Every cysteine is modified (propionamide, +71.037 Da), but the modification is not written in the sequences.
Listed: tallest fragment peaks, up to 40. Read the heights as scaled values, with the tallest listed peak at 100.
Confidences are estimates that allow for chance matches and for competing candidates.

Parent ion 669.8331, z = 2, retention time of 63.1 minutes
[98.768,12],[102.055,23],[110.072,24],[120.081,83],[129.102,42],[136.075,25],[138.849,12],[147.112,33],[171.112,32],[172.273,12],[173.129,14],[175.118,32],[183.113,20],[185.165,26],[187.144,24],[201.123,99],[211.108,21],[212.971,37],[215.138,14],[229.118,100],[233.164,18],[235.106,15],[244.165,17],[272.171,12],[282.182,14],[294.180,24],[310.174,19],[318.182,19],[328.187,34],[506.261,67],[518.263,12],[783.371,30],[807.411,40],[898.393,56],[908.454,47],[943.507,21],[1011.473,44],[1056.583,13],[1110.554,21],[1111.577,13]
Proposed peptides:
1. EVVLDSW(kyn)PDFK - 90%
Molecular formula: C62H91N13O20
Share of listed intensity explained: 57%
Backbone bonds with an ion: 7 of 10
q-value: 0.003
Species: Bos taurus
Precursor neutral mass: 1337.652 Da
Assignments: y1+ (147.112) | y2+ (294.180) | y4+ (506.261) | y6+ (783.371) | y7+ (898.393) | y8+ (1011.473) | y9+ (1110.554) | b2+ (229.118) | b3+ (328.187) | y1-H2O+ (129.102) | b2-H2O+ (211.108) | b3-H2O+ (310.174) | a1+ (102.055) | a2+ (201.123) | immonium F (120.081)

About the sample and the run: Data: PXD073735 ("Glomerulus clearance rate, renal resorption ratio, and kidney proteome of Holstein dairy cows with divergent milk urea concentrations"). Organism: Bos taurus. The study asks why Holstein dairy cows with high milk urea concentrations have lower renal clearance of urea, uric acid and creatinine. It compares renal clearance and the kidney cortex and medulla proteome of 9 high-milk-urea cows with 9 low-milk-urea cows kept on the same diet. Sample details: strain: German Holstein; material: kidney cortex and medulla; medium: total mixed ration, 15% crude protein. Digestion of the proteins employed trypsin. Mass spectrometer: Q Exactive HF.